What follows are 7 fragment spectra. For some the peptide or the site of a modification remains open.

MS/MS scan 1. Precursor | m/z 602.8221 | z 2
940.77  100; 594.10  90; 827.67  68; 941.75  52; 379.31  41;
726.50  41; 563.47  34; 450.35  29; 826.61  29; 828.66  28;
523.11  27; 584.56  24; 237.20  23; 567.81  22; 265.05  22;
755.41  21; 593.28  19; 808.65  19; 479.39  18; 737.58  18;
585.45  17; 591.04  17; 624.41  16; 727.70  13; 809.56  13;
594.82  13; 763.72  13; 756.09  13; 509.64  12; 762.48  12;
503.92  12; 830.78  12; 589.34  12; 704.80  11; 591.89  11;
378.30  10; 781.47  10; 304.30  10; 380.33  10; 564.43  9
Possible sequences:
#1 TYLTYLAGFR (0.99)
Error: +0.7 ppm; Matched intensity: 68%; Protein's organism: Selaginella moellendorffii; Neutral mass: 1203.630 Da
Annotated peaks: a2 at 237.20, y2-H2O at 304.30, b3 at 378.30, y3 at 379.31, y3 iso1 at 380.33, y4 at 450.35, b4 at 479.39, y5 at 563.47, y5 iso1 at 564.43, precursor-H2O 2+ at 594.10, b5-H2O at 624.41, y6 at 726.50, y6 iso1 at 727.70, b6-H2O at 737.58, b6 at 755.41, b7 at 826.61, y7 at 827.67, y7 iso1 at 828.66, y8 at 940.77, y8 iso1 at 941.75

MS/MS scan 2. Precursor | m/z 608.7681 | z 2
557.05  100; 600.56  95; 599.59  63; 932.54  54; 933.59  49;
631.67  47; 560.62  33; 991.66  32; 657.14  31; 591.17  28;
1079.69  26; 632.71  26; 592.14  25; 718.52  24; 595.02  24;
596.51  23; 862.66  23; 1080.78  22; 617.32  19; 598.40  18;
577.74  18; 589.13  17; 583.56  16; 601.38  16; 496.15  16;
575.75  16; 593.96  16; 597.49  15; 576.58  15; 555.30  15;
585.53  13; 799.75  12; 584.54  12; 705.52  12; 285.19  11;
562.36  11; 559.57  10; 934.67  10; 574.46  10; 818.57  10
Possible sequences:
#1 HFGEEYGSYK (0.90)
Error: +1.6 ppm; Matched intensity: 19%; Neutral mass: 1215.522 Da
Annotated peaks: b2 at 285.19, precursor-H2O 2+ at 599.59, y5 at 617.32, y8 at 932.54, y9 at 1079.69, y9 iso1 at 1080.78

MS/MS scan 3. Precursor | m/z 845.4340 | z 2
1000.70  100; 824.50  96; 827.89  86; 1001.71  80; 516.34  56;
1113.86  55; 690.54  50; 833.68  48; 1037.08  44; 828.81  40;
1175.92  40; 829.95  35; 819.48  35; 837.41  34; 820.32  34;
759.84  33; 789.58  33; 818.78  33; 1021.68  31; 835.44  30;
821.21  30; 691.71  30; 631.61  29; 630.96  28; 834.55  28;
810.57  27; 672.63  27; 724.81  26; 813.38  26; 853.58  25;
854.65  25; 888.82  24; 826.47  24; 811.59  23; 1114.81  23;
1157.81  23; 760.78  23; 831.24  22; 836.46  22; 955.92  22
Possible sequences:
#1 VYVSQIFPLM[+15.9949]FSDK (0.60)
#2 another sequence or form (0.40)
Neutral mass: 1688.853 Da
Annotated peaks: b6-H2O at 672.63, b6 at 690.54, y7 at 853.58, y8 at 1000.70, y8 iso1 at 1001.71, y9 at 1113.86, y9 iso1 at 1114.81

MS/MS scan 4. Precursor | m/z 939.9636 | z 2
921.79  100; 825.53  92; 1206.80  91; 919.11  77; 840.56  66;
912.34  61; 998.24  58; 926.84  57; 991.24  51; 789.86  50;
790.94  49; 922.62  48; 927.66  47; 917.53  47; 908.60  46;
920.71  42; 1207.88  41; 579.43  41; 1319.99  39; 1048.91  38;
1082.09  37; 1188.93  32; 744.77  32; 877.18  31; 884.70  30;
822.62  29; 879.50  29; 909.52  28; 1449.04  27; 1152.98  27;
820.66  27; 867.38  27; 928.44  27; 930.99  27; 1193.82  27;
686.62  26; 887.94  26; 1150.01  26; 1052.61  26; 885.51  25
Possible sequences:
#1 IWMELGTLDQISESEK (0.90)
Error: +2.4 ppm; Matched intensity: 21%; Protein's organism: Selaginella moellendorffii; Neutral mass: 1877.913 Da
Annotated peaks: y5 at 579.43, y7 at 820.66, precursor-H2O 2+ at 930.99, y9 at 1048.91, y10 at 1150.01, y11 at 1206.80, y11 iso1 at 1207.88, y12 at 1319.99, y13 at 1449.04

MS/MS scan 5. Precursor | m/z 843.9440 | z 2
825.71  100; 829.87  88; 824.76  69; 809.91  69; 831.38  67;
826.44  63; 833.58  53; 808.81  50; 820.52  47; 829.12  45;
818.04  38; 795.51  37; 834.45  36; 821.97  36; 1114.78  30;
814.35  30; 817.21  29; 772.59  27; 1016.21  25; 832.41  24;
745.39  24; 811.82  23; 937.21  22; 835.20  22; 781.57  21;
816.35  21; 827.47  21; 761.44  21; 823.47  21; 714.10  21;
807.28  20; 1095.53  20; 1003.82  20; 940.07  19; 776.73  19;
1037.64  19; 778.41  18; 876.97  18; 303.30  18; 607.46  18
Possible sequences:
#1 STTLAVDNLNGAQVAGR (0.90)
Error: +2.2 ppm; Matched intensity: 8%; Neutral mass: 1685.873 Da
Annotated peaks: y3 at 303.30, y12 2+ at 607.46, y8 at 772.59, precursor-H2O 2+ at 835.20, y11 at 1114.78

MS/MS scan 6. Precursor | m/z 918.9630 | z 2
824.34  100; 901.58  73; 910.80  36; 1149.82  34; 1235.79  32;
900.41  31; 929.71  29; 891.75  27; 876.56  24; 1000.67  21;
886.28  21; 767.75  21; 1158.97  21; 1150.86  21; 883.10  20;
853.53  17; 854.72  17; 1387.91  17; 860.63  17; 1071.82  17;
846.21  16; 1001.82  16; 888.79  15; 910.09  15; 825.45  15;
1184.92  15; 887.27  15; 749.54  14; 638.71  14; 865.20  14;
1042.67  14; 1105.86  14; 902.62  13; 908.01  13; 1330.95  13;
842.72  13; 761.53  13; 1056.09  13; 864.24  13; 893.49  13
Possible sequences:
#1 QLFEGIGMTVTQEQQK (0.90)
Error: +1.5 ppm; Matched intensity: 14%; Neutral mass: 1835.911 Da
Annotated peaks: y6 at 761.53, y7 at 860.63, b8 at 876.56, precursor-H2O 2+ at 910.09, y10 at 1149.82, y10 iso1 at 1150.86

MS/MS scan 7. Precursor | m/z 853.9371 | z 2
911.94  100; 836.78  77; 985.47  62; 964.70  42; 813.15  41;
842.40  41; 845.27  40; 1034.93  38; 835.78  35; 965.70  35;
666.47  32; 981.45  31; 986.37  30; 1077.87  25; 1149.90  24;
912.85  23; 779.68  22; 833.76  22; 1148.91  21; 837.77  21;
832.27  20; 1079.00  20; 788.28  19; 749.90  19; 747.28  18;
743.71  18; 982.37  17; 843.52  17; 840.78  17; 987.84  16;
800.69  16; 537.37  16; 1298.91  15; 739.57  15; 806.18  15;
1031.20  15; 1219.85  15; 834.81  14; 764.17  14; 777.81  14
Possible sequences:
#1 GELSTAAINAIEQFSR (0.99)
Error: -2.3 ppm; Matched intensity: 26%; Neutral mass: 1705.860 Da
Annotated peaks: y4 at 537.37, y5 at 666.47, b8 at 743.71, y6 at 779.68, b9-NH3 at 840.78, precursor-H2O 2+ at 845.27, y8 at 964.70, y9 at 1077.87, y9 iso1 at 1079.00, y10 at 1148.91, y11 at 1219.85, b13 at 1298.91

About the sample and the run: The analysed material came from Selaginella moellendorffii. For digestion, trypsin was used. The mass spectrometer used for acquisition was Orbitrap Fusion Lumos. Expect fragment mass errors of up to 0.5 m/z.